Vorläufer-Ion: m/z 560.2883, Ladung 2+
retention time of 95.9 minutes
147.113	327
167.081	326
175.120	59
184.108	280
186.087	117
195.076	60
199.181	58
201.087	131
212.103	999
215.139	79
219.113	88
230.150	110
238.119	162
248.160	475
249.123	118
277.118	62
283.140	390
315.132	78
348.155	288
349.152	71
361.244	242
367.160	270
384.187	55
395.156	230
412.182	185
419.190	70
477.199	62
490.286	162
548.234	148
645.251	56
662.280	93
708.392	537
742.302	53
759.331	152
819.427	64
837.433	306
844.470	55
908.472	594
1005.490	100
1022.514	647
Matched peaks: 147.11 -> y1 | 184.11 -> a2 | 186.09 -> internal NA | 195.08 -> b2-NH3 | 201.09 -> internal AE | 212.10 -> b2 | 215.14 -> internal IT | 219.11 -> internal FA | 230.15 -> y2-H2O | 248.16 -> y2 | 249.12 -> internal EF-CO | 277.12 -> internal EF | 283.14 -> b3 | 315.13 -> internal NAE | 348.16 -> internal AEF | 361.24 -> y3 | 384.19 -> a4 | 395.16 -> b4-NH3 | 412.18 -> b4 | 419.19 -> internal AEFA | 477.20 -> internal EFAE | 490.29 -> y4 | 708.39 -> y6 | 742.30 -> b7-NH3 | 759.33 -> b7 | 819.43 -> y7-H2O | 837.43 -> y7 | 908.47 -> y8 | 1005.49 -> y9-NH3 | 1022.51 -> y9
Best candidate: PNAEFAEITK (secure, 99%)
Chemical formula: C50H78N12O17
Monoisotopic mass: 1118.5608 Da
Precursor error: +1.1 ppm
Intensity explained: 84%
Backbone bonds with an ion: 8 of 9
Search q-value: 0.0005
Protein match: Albumin (Alb, P02770)
Protein's organism: Rattus norvegicus
Precursor neutral mass: 1118.562 Da
Termini: one end was not made by the enzyme
Stretches of unproven order: F5-A6

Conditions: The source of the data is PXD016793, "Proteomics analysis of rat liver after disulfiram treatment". The sample derives from Rattus norvegicus. Conditions of this sample: strain: Sprague-Dawley; material: liver; treatment: disulfiram; dose: 100 mg/kg body weight; medium: standard diet; time: 12 weeks. Digestion was done with trypsin. The mass spectrometer used was Q Exactive, with HCD as the fragmentation method.